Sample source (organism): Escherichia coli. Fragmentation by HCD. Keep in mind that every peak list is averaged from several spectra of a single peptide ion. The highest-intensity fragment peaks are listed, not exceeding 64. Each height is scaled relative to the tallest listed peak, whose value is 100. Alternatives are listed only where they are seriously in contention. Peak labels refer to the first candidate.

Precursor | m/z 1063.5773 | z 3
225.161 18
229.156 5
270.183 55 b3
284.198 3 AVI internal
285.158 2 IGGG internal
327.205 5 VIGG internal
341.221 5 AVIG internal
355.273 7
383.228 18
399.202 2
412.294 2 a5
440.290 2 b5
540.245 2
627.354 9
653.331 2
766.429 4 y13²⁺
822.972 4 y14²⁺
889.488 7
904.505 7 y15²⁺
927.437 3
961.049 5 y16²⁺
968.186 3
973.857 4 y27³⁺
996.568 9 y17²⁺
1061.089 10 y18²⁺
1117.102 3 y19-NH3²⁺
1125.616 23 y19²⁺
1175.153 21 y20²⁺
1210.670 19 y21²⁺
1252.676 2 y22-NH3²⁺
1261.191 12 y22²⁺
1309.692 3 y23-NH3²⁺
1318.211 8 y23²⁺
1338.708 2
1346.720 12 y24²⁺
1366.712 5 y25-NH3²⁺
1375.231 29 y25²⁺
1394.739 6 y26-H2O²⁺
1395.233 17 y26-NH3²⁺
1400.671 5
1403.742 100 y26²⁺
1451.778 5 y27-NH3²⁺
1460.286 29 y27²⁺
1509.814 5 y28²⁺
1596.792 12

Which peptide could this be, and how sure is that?
1. VAVIGGGNTAVEEALYLSNIASEVHLIHRR (prob. 99%)